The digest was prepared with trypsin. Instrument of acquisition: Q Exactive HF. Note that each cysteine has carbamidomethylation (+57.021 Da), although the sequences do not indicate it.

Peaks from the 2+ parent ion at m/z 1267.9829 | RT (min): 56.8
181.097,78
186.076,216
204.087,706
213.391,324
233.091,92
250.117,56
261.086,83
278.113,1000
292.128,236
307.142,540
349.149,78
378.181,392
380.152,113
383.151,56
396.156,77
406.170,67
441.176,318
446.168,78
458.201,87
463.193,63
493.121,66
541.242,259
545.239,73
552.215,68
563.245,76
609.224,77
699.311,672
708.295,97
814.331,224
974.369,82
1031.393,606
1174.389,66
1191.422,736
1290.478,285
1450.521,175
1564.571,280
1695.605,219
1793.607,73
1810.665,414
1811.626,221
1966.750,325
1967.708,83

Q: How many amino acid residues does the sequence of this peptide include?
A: 21 residues long.

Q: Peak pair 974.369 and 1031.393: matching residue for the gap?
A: gap=57.024; residue=glycine (G); residue mass=57.021

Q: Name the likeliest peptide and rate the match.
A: YNYQGVDMNCVCGCDGTYACK
Conf.: secure, 99%

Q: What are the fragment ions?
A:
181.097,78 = unassigned
186.076,216 = unassigned
204.087,706 = unassigned
213.391,324 = unassigned
233.091,92 = unassigned
250.117,56 = a2
261.086,83 = b2-NH3
278.113,1000 = b2
292.128,236 = int. YQ
307.142,540 = y2
349.149,78 = int. YQG
378.181,392 = y3
380.152,113 = unassigned
383.151,56 = unassigned
396.156,77 = unassigned
406.170,67 = int. NYQ
441.176,318 = b3
446.168,78 = unassigned
458.201,87 = unassigned
463.193,63 = int. NYQG
493.121,66 = unassigned
541.242,259 = y4
545.239,73 = unassigned
552.215,68 = b4-NH3
563.245,76 = unassigned
609.224,77 = b5-NH3
699.311,672 = y6
708.295,97 = b6-NH3
814.331,224 = y7
974.369,82 = y8
1031.393,606 = y9
1174.389,66 = y10-NH3
1191.422,736 = y10
1290.478,285 = y11
1450.521,175 = y12
1564.571,280 = y13
1695.605,219 = y14
1793.607,73 = y15-NH3
1810.665,414 = unassigned
1811.626,221 = unassigned
1966.750,325 = unassigned
1967.708,83 = unassigned

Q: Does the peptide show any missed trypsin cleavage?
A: No, none.

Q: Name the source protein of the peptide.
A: Uncharacterized protein (DPMN_031324, A0A9D4RH80), residues 994 to 1014.